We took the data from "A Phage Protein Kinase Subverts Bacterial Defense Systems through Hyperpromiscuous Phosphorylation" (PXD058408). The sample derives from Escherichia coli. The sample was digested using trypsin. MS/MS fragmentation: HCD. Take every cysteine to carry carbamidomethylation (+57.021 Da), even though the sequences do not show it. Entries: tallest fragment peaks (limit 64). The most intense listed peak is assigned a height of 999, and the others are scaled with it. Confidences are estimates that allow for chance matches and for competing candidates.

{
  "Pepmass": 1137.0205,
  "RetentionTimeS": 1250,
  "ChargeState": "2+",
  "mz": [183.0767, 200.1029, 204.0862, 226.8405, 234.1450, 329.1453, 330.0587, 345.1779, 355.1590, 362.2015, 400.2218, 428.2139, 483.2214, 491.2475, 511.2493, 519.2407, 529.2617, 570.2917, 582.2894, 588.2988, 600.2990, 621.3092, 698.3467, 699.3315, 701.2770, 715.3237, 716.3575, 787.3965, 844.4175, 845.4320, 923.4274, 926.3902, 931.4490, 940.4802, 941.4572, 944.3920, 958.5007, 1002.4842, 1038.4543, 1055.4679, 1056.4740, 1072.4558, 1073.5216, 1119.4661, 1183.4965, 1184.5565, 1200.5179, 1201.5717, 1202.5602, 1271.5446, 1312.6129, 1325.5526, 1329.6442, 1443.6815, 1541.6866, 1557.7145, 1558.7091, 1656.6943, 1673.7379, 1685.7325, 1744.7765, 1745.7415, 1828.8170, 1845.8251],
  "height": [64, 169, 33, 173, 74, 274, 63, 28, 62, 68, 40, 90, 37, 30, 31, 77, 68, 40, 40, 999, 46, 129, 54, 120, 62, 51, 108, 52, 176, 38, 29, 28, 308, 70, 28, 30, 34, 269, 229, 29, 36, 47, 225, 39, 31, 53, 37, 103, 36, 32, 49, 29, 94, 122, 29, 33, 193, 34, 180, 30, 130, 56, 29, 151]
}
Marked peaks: 234.1450 -> y_2, 362.2015 -> y_3, 491.2475 -> y_4, 588.2988 -> y_5, 716.3575 -> y_6, 787.3965 -> y_7, 844.4175 -> y_8, 931.4490 -> y_9, 1002.4842 -> y_10, 1073.5216 -> y_11, 1201.5717 -> y_12, 1329.6442 -> y_13, 1443.6815 -> y_14, 1558.7091 -> y_15, 1673.7379 -> y_16, 1744.7765 -> y_17, 1845.8251 -> y_18, 200.1029 -> b_2, 329.1453 -> b_3, 428.2139 -> b_4, 529.2617 -> b_5, 600.2990 -> b_6, 715.3237 -> b_7, 944.3920 -> b_9, 1072.4558 -> b_10, 1200.5179 -> b_11, 1271.5446 -> b_12, 1685.7325 -> b_17, 345.1779 -> y_3-NH3, 570.2917 -> y_5-H2O, 698.3467 -> y_6-H2O, 699.3315 -> y_6-NH3, 1184.5565 -> y_12-NH3, 1312.6129 -> y_13-NH3, 1541.6866 -> y_15-NH3, 1656.6943 -> y_16-NH3, 183.0767 -> b_2-NH3, 511.2493 -> b_5-H2O, 582.2894 -> b_6-H2O, 926.3902 -> b_9-H2O, 1183.4965 -> b_11-NH3, 1325.5526 -> b_13-NH3, 400.2218 -> a_4, 355.1590 -> internal-QPE, 483.2214 -> internal-QPEQ
Leading candidate: AQEVTADN[+0.9840]NQQAASGAQPEQSK (highly likely, 85%) / AQEVTADNN[+0.9840]QQAASGAQPEQSK (less likely, 15%)
Positional isomers that this scan does not fully resolve.
Calculated mass: 2272.0204 Da | Error: +2.7 ppm | Bond coverage: 19 of 21 | From protein: Multidrug efflux pump subunit AcrA (acrA, P0AE07) | Residues: 375-396 | Observed mass: 2272.026 Da | Order taken from the database: A1-Q2, S21-K22